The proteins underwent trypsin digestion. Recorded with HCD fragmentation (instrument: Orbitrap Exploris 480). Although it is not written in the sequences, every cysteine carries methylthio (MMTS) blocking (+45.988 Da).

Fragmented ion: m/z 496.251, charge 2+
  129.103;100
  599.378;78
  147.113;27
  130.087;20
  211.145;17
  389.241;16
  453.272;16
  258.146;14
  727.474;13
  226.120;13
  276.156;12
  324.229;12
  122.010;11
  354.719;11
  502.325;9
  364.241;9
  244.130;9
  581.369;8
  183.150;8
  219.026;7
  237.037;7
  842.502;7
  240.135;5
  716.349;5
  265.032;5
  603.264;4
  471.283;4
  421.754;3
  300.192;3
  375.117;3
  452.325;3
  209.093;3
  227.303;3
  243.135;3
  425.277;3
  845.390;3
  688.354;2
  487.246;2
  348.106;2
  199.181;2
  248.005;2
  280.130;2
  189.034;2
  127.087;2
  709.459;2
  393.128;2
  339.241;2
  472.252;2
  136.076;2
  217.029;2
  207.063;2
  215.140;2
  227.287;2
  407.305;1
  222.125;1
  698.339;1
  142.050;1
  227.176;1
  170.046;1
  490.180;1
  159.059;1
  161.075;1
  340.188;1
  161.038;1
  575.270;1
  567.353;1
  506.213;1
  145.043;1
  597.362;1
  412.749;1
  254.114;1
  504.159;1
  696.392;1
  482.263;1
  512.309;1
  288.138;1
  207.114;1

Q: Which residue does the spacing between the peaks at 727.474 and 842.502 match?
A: The gap equals 115.028 and corresponds to aspartate (D), which has a residue mass of 115.027.

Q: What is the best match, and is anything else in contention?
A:
1) CDKPLLEK: 99%

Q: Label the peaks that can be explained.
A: a1 at 122.010; y1-H2O at 129.103; y1-NH3 at 130.087; y1 at 147.113; int(PL-CO) at 183.150; int(LL-CO) at 199.181; int(PL) at 211.145; int(LE-CO) at 215.140; int(LL) at 227.176; a2 at 237.037; int(LE) at 243.135; int(DK) at 244.130; y2-H2O at 258.146; b2 at 265.032; y2 at 276.156; y5²⁺ at 300.192; int(PLL) at 324.229; int(KPL) at 339.241; y6²⁺ at 364.241; b3-H2O at 375.117; y3 at 389.241; b3 at 393.128; y7-H2O²⁺ at 412.749; y7²⁺ at 421.754; int(KPLL) at 452.325; int(PLLE) at 453.272; precursor-H2O²⁺ at 487.246; b4 at 490.180; y4 at 502.325; a5 at 575.270; y5-H2O at 581.369; y5 at 599.378; b5 at 603.264; a6 at 688.354; b6-H2O at 698.339; y6-H2O at 709.459; b6 at 716.349; y6 at 727.474; y7 at 842.502; b7 at 845.390